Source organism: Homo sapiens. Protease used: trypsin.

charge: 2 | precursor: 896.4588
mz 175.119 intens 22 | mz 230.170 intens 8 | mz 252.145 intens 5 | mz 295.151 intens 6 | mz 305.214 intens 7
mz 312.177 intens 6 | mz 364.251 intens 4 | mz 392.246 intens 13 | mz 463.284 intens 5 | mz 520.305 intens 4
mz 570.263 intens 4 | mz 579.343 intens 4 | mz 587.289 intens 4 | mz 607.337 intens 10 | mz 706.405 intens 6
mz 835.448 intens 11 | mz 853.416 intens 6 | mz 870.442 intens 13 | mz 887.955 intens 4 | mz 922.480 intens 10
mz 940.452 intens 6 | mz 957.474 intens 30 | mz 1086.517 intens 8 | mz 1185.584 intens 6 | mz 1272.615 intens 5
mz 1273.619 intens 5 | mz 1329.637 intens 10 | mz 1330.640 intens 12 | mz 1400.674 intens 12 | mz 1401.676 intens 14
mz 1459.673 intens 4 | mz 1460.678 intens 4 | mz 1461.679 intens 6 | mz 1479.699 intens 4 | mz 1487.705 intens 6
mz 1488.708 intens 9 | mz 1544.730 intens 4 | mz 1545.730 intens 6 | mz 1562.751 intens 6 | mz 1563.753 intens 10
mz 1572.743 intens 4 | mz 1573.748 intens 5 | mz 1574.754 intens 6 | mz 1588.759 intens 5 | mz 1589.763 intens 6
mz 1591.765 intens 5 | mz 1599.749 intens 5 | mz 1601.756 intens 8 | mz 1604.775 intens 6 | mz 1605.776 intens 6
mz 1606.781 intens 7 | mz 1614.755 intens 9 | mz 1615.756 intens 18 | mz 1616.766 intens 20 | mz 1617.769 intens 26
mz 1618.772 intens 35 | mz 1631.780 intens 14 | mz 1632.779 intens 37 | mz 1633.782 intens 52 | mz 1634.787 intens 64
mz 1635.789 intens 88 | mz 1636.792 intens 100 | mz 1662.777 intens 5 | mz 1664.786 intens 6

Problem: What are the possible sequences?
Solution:
1. [TMTpro]-SAGSVESPSVSSTHR | 0.99

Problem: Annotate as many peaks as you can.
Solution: 175.119 (y1) | 312.177 (y2) | 587.289 (y5) | 870.442 (y8) | 957.474 (y9) | 1086.517 (y10) | 1185.584 (y11) | 1272.615 (y12) | 1329.637 (y13) | 1400.674 (y14) | 392.246 (b1) | 463.284 (b2) | 520.305 (b3) | 607.337 (b4) | 706.405 (b5) | 835.448 (b6) | 922.480 (b7) | 295.151 (y2-NH3) | 570.263 (y5-NH3) | 853.416 (y8-NH3) | 940.452 (y9-NH3) | 364.251 (a1) | 579.343 (a4) | 887.955 (p-NH3^2) | 305.214 (cleaved tag) | 1273.619 (y12+i) | 1330.640 (y13+i) | 1401.676 (y14+i)

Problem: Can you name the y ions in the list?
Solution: y1, y2, y5, y8, y9, y10, y11, y12, y13 and y14.